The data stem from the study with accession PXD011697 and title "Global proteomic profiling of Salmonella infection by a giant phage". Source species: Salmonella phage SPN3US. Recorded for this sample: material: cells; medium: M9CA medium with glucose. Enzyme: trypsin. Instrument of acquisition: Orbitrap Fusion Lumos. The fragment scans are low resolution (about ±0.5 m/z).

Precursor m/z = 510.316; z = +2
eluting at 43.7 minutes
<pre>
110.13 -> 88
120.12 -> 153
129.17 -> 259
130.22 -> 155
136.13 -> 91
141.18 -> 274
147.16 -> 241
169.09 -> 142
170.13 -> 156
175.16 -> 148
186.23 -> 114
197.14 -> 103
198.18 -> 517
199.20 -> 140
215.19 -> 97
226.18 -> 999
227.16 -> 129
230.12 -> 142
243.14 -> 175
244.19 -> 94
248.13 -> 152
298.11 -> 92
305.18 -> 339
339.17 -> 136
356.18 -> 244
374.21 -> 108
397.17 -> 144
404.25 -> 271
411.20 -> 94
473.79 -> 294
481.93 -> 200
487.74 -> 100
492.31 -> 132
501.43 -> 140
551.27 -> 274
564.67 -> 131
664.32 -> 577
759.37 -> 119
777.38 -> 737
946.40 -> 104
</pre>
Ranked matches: {"GK(+57.02)ILFVGTK": "65%", "(+57.02)-GKILFVGTK": "10%"}
Neutral mass: 1018.617 Da
Interpreted peaks (best match):
- 147.16: y1 +K
- 248.13: y2 +T
- 305.18: y3 +G
- 404.25: y4 +V
- 551.27: y5 +F
- 664.32: y6 +L
- 777.38: y7 +I
- 481.93: y8++ +K(+57.02)
- 243.14: b2 +GK(+57.02)
- 356.18: b3 +I
- 129.17: y1-H2O
- 230.12: y2-H2O
- 339.17: b3-NH3
- 215.19: a2
- 226.18: b2-NH3 or b4-H2O++
- 501.43: precursor-H2O++
- 120.12: F immonium